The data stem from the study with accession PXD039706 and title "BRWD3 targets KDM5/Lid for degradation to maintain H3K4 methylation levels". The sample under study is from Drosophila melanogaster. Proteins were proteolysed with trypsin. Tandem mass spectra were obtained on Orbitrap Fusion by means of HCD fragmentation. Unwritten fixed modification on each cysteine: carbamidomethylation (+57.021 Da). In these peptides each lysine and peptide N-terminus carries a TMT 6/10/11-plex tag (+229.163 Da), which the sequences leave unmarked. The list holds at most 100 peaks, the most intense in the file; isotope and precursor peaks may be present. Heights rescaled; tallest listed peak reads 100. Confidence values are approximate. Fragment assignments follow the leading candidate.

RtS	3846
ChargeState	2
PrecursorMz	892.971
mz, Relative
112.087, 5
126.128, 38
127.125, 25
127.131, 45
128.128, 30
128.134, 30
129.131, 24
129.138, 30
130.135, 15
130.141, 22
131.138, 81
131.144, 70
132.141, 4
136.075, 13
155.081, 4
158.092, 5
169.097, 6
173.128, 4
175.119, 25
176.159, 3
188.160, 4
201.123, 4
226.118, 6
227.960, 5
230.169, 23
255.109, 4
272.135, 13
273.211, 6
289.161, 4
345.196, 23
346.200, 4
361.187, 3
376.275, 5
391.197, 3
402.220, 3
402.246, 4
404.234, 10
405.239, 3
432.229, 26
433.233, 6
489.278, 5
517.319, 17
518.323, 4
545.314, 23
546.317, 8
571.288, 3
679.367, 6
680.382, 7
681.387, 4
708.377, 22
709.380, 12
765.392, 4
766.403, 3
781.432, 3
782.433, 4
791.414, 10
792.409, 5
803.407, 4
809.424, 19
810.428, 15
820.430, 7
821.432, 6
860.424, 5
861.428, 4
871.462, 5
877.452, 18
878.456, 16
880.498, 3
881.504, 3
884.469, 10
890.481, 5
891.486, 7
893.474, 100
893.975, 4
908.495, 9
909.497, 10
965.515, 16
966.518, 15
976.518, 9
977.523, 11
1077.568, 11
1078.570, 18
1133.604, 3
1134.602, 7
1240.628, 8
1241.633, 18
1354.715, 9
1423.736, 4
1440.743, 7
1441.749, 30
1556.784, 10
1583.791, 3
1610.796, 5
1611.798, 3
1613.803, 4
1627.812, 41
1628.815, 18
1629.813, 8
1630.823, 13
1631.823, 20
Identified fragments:
175.119	y1 +R
289.161	y2 +N
402.246	y3 +L
489.278	y4 +S
820.430	y7 +PAY
877.452	y8 +G
976.518	y9 +V
1077.568	y10 +T
1240.628	y11 +Y
1440.743	y13 +SL
345.196	b1 +D
432.229	b2 +S
545.314	b3 +L
708.377	b4 +Y
809.424	b5 +T
908.495	b6 +V
965.515	b7 +G
1133.604	b9 +PA
158.092	y1-NH3
272.135	y2-NH3
803.407	y7-NH3
860.424	y8-NH3
791.414	b5-H2O
890.481	b6-H2O
404.234	a2
517.319	a3
680.382	a4
781.432	a5
880.498	a6
155.081	int(GP)
169.097	int(PA)
173.128	int(SL-CO)
201.123	int(SL)
226.118	int(GPA)
112.087	immonium R-NH3
136.075	immonium Y
230.169	tag ion
126.128	reporter
127.125	reporter
127.131	reporter
128.128	reporter
128.134	reporter
129.131	reporter
129.138	reporter
130.135	reporter
130.141	reporter
131.138	reporter
131.144	reporter
132.141	reporter isotope
346.200	b1 isotope
405.239	a2 isotope
433.233	b2 isotope
518.323	a3 isotope
546.317	b3 isotope
681.387	a4 isotope
709.380	b4 isotope
810.428	b5 isotope
821.432	y7 isotope
861.428	y8-NH3 isotope
878.456	y8 isotope
881.504	a6 isotope
909.497	b6 isotope
966.518	b7 isotope
Proposed peptide: DSLYTVGPAYSLNR (prob. 99%)
Modified residues: only the fixed ones
Monoisotopic mass: 1783.9308 Da
Share of listed intensity explained: 69%
Bond coverage: 12 of 13
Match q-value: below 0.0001
Protein match: RE01730p (Swim, Q7JWQ7)
Protein positions: 308-321